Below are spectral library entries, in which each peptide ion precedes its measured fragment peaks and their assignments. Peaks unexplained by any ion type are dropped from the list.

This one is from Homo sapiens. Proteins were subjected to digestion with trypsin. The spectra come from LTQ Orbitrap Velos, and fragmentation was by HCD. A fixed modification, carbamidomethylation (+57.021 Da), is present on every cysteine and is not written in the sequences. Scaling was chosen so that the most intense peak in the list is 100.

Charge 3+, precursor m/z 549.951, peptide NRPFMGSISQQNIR
101.071 -> I=12 imm Q
104.053 -> I=23 imm M
112.087 -> I=3 imm R-NH3
120.080 -> I=5 imm F
173.128 -> I=10 internal-SI-CO
175.119 -> I=30 y1
201.123 -> I=4 internal-SI
216.097 -> I=9 internal-SQ
254.123 -> I=7 b2-NH3
271.150 -> I=12 b2
288.201 -> I=4 y2
336.138 -> I=5 internal-FMG
402.244 -> I=17 y3
458.199 -> I=4 internal-SQQN
487.273 -> I=6 a4
513.276 -> I=7 y4-NH3
515.270 -> I=26 b4
530.302 -> I=37 y4
618.315 -> I=6 a5
641.333 -> I=10 y5-NH3
646.309 -> I=12 b5
658.362 -> I=31 y5
703.331 -> I=19 b6
727.382 -> I=4 y6-H2O
728.366 -> I=10 y6-NH3
745.392 -> I=100 y6
762.371 -> I=15 a7
772.352 -> I=39 b7-H2O
790.363 -> I=57 b7
858.471 -> I=9 y7
875.451 -> I=16 a8
903.443 -> I=8 b8
945.504 -> I=5 y8
972.465 -> I=5 b9-H2O
1002.527 -> I=5 y9
Confidence in the match: 0.99

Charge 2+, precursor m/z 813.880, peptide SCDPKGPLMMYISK
104.053 -> I=19 imm M
129.102 -> I=100 y1-H2O
130.086 -> I=12 y1-NH3
136.075 -> I=50 imm Y
147.112 -> I=18 y1
201.123 -> I=9 internal-IS
216.133 -> I=6 y2-H2O
226.154 -> I=32 internal-PK
234.144 -> I=48 y2
248.069 -> I=8 b2
276.063 -> I=7 internal-CD
347.227 -> I=10 y3
363.096 -> I=13 b3
510.291 -> I=9 y4
624.349 -> I=5 internal-PKGPLM
632.839 -> I=5 y11(2+)
641.333 -> I=8 y5
772.368 -> I=5 y6
986.438 -> I=12 b9
1039.523 -> I=33 y9
1117.478 -> I=16 b10
1264.676 -> I=21 y11
1280.543 -> I=8 b11
Confidence in the match: 0.90

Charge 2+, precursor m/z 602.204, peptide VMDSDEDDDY
102.055 -> I=11 imm E
104.053 -> I=9 imm M
136.075 -> I=100 imm Y
182.081 -> I=52 y1
203.121 -> I=36 a2
231.115 -> I=11 b2
297.109 -> I=7 y2
318.091 -> I=7 internal-DSD
346.142 -> I=6 b3
447.134 -> I=9 internal-DSDE
548.203 -> I=6 b5
Confidence in the match: 0.99